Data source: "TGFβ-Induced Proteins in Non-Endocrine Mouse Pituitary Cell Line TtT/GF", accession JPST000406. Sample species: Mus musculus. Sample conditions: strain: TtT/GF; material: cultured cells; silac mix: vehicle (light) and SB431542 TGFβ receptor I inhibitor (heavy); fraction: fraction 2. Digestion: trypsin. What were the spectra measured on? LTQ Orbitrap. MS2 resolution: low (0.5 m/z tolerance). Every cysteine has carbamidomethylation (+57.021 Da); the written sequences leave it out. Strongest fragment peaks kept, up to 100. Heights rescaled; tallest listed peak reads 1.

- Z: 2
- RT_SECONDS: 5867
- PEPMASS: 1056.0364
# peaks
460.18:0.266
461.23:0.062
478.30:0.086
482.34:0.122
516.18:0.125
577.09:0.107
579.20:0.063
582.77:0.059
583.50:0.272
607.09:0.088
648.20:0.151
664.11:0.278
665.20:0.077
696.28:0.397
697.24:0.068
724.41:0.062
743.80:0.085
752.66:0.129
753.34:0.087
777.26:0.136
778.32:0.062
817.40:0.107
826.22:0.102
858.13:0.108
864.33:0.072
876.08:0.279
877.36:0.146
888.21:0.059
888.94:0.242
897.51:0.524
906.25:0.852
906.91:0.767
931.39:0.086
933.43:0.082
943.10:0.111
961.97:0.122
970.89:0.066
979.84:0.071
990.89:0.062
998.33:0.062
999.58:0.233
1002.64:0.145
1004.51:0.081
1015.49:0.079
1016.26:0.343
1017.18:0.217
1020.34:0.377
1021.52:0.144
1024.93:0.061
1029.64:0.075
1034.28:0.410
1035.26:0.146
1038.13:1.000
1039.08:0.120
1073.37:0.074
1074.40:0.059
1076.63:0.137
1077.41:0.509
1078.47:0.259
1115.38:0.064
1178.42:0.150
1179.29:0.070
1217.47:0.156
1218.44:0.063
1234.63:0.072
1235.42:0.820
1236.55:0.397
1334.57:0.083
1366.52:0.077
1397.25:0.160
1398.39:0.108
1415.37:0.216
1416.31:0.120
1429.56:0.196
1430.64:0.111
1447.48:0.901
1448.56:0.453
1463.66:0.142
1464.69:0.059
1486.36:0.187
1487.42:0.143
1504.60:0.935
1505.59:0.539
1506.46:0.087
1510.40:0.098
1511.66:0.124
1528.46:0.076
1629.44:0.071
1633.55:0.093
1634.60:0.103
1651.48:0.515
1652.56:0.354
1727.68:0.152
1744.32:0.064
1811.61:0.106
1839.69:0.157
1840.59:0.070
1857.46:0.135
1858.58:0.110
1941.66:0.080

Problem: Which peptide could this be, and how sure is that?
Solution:
1. IWCFGPDGTGPNILTDITK(+6) (prob. 99%)

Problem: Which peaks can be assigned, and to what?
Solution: 482.34 is y4 | 696.28 is y6 | 1020.34 is y9 | 1077.41 is y10 | 1178.42 is y11 | 1235.42 is y12 | 1447.48 is y14 | 724.41 is y14 2+ | 1504.60 is y15 | 752.66 is y15 2+ | 1651.48 is y16 | 826.22 is y16 2+ | 1811.61 is y17 | 906.25 is y17 2+ | 999.58 is y18 2+ | 460.18 is b3 | 607.09 is b4 | 664.11 is b5 | 876.08 is b7 | 933.43 is b8 | 1034.28 is b9 | 1415.37 is b13 | 1528.46 is b14 | 1629.44 is b15 | 1217.47 is y12-H2O | 1429.56 is y14-H2O | 1634.60 is y16-NH3 | 858.13 is b7-H2O | 1016.26 is b9-H2O | 1073.37 is b10-H2O | 1510.40 is b14-H2O | 1727.68 is b16-NH3 | 1839.69 is b17-H2O | 1941.66 is b18-NH3 | 579.20 is a4 | 461.23 is b3 M+1 | 665.20 is b5 M+1 | 697.24 is y6 M+1 | 1017.18 is b9-H2O M+1 | 1021.52 is y9 M+1 | 1035.26 is b9 M+1 | 1074.40 is b10-H2O M+1 | 1078.47 is y10 M+1 | 1179.29 is y11 M+1 | 1236.55 is y12 M+1 | 1416.31 is b13 M+1 | 1430.64 is y14-H2O M+1 | 1448.56 is y14 M+1 | 1505.59 is y15 M+1 | 1652.56 is y16 M+1

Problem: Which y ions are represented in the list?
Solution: y4, y6, y9, y10, y11, y12, y14, y15, y16, y17 and y18.

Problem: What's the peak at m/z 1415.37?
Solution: It is b13 at m/z 1415.37: the first 13 residues (IWCFGPDGTGPNI), charge 1+.